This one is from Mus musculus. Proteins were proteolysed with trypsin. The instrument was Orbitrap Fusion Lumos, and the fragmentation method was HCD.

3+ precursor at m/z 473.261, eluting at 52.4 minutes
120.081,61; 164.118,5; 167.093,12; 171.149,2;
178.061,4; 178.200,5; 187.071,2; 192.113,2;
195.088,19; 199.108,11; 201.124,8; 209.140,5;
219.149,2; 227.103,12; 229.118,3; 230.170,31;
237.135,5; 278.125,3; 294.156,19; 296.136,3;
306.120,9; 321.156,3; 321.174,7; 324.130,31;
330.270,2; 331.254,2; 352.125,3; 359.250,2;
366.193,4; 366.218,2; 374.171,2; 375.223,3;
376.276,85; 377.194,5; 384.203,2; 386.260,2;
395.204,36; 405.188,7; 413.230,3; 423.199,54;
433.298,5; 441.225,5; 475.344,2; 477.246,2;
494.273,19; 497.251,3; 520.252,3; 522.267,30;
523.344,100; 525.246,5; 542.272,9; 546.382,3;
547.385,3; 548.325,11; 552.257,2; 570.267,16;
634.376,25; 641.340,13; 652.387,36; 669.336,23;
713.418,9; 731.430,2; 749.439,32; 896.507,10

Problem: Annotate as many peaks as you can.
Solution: y1 +K(tmt) (376.276) | y2 +F (523.344) | y3 +E (652.387) | y4 +P (749.439) | y4++ (375.223) | y5 +F (896.507) | b2 +VE (229.118) | b4 +GH (423.199) | b5 +V (522.267) | b6 +F (669.336) | y1-NH3 (359.250) | y3-H2O (634.376) | y4-H2O (731.430) | y4-H2O++ (366.218) | b4-H2O (405.188) | a2 (201.124) | a4 (395.204) | a5 (494.273) | a6 (641.340) | internal GH-CO (167.093) | internal EG (187.071) | internal GH (195.088) | internal PE-CO (199.108) | internal HV-CO (209.140) | internal PE (227.103) | internal HV (237.135) | internal GHV (294.156) | internal EGH-H2O (306.120) | internal EGH (324.130) | internal FPE (374.171) | internal HVF (384.203) | internal GHVF (441.225) | F immonium (120.081) | cleaved tag (230.170)

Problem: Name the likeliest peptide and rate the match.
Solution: {"VEGHVFPEFK(tmt)": 0.99}

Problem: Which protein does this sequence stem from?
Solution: Hepatocyte growth factor-regulated tyrosine kinase substrate (Hgs, Q99LI8), residues 137 to 146.

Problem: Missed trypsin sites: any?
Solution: No missed sites.